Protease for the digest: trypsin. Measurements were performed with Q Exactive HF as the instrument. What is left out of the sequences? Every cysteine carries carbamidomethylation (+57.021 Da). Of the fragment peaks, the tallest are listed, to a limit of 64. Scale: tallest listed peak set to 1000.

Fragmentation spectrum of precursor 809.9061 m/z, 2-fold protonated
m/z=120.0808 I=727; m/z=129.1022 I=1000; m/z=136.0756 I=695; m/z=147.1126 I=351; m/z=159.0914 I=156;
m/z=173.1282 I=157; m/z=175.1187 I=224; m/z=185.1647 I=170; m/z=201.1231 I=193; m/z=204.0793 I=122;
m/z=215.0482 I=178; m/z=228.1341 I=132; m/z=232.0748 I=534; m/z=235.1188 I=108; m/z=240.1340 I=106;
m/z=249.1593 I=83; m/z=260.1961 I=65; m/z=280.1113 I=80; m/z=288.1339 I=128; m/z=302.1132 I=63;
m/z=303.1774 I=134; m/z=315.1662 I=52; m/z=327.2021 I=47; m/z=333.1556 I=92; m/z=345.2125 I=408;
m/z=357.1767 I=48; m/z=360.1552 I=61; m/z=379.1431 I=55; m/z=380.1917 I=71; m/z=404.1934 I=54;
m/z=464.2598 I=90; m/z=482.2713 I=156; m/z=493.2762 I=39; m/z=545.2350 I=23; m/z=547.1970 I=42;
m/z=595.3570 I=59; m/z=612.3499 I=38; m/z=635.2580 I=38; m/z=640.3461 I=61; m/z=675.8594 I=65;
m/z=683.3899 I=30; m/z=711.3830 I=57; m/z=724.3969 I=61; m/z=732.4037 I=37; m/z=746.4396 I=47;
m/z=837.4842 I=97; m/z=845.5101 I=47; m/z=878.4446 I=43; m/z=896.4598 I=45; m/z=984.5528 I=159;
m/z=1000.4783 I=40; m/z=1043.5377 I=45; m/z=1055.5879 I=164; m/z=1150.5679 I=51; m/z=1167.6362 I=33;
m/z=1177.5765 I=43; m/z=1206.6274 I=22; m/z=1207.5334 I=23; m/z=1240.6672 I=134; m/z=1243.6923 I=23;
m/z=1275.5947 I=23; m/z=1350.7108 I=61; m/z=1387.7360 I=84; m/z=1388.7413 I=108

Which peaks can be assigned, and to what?
120.0808 F immonium
129.1022 y1-H2O
147.1126 y1
204.0793 a2
232.0748 b2
327.2021 y3-H2O
333.1556 int. FGQ
345.2125 y3
379.1431 b3
380.1917 int. ELH
404.1934 int. FGQA
464.2598 y4-H2O
482.2713 y4
493.2762 int. LELH
547.1970 b5-NH3
595.3570 y5
635.2580 b6
724.3969 y6
837.4842 y7
984.5528 y8
1055.5879 y9
1240.6672 y11
1387.7360 y12
1388.7413 y12 13C

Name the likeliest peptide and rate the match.
ACFGQAFLELHPTK (prob. 99%)

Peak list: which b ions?
b2, b3 and b6.